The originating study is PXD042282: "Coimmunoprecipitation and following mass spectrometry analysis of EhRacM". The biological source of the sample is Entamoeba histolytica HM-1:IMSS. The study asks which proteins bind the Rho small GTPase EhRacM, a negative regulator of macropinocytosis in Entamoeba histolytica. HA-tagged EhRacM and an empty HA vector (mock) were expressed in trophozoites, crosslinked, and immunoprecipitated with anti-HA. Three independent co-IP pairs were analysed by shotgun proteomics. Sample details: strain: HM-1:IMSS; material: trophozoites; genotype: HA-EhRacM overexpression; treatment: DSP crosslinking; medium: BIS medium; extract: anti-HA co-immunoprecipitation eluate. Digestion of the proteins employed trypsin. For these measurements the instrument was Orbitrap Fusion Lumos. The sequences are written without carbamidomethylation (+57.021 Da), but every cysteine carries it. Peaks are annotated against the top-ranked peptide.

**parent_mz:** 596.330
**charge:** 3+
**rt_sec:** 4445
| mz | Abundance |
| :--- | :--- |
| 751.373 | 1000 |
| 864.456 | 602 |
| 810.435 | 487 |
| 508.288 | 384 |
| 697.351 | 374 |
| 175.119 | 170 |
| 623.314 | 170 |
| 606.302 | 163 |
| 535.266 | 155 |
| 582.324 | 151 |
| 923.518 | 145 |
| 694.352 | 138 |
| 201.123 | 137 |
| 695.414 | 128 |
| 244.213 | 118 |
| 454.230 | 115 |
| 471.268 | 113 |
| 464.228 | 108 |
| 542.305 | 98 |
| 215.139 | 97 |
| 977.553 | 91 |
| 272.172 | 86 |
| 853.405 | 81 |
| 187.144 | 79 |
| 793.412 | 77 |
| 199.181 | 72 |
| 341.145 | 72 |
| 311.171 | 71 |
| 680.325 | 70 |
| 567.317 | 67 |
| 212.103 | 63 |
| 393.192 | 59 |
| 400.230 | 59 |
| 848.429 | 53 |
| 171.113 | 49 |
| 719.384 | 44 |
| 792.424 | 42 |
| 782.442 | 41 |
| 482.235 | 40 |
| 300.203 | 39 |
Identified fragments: 175.119 [y1] | 508.288 [y4] | 623.314 [y5] | 694.352 [y6] | 751.373 [y7] | 864.456 [y8] | 697.351 [b6] | 810.435 [b7] | 923.518 [b8] | 680.325 [b6-NH3] | 792.424 [b7-H2O] | 793.412 [b7-NH3] | 201.123 [a2] | 782.442 [a7] | 171.113 [internal IG] | 341.145 [internal PEN] | 454.230 [internal PENI] | 567.317 [internal PENIL]
Possible identities:
  DIKPENILIGADGYLR - 0.99
Calculated mass: 1785.9625 Da
Explained intensity: 68%
Bonds covered: 8 of 15
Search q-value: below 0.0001
Measured neutral mass: 1785.968 Da
Order taken from the database: D1-N6, G13-L15